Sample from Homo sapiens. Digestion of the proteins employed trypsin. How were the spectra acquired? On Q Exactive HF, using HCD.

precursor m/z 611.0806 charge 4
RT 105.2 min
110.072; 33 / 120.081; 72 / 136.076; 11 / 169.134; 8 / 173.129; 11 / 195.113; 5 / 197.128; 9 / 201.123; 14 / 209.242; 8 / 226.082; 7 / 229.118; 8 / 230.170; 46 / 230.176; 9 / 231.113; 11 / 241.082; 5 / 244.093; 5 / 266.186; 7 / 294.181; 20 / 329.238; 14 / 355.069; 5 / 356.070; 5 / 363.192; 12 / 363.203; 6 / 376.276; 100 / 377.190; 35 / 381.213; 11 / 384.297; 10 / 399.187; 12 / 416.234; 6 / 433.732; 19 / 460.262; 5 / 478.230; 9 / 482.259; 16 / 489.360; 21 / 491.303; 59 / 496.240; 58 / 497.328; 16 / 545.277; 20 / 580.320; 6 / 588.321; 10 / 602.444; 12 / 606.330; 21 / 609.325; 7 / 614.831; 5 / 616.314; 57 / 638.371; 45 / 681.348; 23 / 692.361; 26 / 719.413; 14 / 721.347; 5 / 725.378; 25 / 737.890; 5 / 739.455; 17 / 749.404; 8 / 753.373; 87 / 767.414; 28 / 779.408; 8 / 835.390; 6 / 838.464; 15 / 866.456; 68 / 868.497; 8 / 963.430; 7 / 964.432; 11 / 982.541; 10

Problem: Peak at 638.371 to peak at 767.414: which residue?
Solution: Difference 129.043, in line with glutamate (E) (residue mass 129.043).

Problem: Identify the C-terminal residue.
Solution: K, that is, lysine.

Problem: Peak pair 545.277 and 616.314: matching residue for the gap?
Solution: Peak-to-peak difference 71.037; matches alanine (A), residue mass 71.037.

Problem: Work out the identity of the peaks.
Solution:
376.276	y1+ +K[+229.1629]
491.303	y2+ +D
638.371	y3+ +F
767.414	y4+ +E
416.234	b2+ +[+229.1629]-GE
545.277	b3+ +E
616.314	b4+ +A
753.373	b5+ +H
377.190	b5++
866.456	b6+ +L
433.732	b6++
482.259	b7++ +P
580.320	b9++ +PV
681.348	b11++ +SD
737.890	b12++ +L
749.404	y4-H2O+
614.831	b10-H2O++
779.408	b13-H2O++
588.321	a4+
725.378	a5+
838.464	a6+
169.134	int. PV-CO
173.129	int. TV-CO
195.113	int. PP
197.128	int. PV
201.123	int. TV
229.118	int. DL
294.181	int. PPV
381.213	int. PPVS
399.187	int. PVSD
496.240	int. PPVSD
609.325	int. PPVSDL
110.072	H immonium
120.081	F immonium
230.170	cleaved tag

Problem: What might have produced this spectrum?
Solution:
#1 [+229.1629]-GEEAHLPPVSDLTVEFDK[+229.1629] [very strong]

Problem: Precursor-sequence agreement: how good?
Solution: We calculate m/z 611.0796, so the error is +1.7 ppm.

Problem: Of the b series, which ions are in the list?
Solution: b2, b3, b4, b5, b6, b7, b9, b11 and b12.